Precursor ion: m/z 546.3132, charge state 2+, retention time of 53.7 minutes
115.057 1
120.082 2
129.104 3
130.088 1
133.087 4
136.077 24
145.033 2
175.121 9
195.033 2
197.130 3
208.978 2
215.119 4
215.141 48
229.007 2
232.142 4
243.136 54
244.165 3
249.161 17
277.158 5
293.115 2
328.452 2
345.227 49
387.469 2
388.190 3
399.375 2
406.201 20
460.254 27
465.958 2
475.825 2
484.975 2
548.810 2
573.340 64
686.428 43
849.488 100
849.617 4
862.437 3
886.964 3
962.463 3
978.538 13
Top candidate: LQ(+0.98)YLIDLGR
Match probability: 0.99
Modified residues: deamidation on Q2; Error: +8.8 ppm; Intensity explained: 90%; Protein's organism: Homo sapiens; Order not shown by the fragments: none
Annotated peaks:
* 175.121 = y1
* 232.142 = y2
* 345.227 = y3
* 460.254 = y4
* 573.340 = y5
* 686.428 = y6
* 849.488 = y7
* 978.538 = y8
* 243.136 = b2
* 406.201 = b3
* 215.119 = y2-NH3
* 388.190 = b3-H2O
* 215.141 = a2
* 249.161 = YL-CO internal
* 277.158 = YL internal
* 293.115 = Q(+0.98)Y internal
* 136.077 = immonium Y

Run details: Source organism: Homo sapiens. The protease here was trypsin. The technique used to fragment the peptides was HCD.